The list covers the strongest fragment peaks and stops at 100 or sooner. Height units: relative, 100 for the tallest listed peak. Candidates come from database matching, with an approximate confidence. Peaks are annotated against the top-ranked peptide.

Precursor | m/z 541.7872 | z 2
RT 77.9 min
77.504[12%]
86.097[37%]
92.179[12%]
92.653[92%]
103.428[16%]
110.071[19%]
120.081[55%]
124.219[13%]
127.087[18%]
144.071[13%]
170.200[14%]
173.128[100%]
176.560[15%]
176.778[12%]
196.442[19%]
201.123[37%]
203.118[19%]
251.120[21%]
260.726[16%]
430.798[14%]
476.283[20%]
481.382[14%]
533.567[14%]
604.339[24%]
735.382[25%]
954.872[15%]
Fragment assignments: 476.283: y4 | 604.339: y5 | 735.382: y6 | 201.123: b2 | 173.128: a2 | 86.097: imm. L/I | 120.081: imm. F
First choice: SLFMQTLSR [0.99]
PTMs: none | Precursor error: +0.8 ppm | Matched intensity: 45% | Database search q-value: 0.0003 | Protein match: Coatomer subunit alpha (COPA, A0A671W9R9) | Precursor neutral mass: 1081.560 Da | Order taken from the database: S1-L2, T6-R9

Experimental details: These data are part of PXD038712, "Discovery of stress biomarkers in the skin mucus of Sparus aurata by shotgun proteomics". Organism(s): Sparus aurata. Sample conditions: material: skin mucus; treatment: hypoxia. The proteins were cleaved with trypsin. Data were collected on Q Exactive.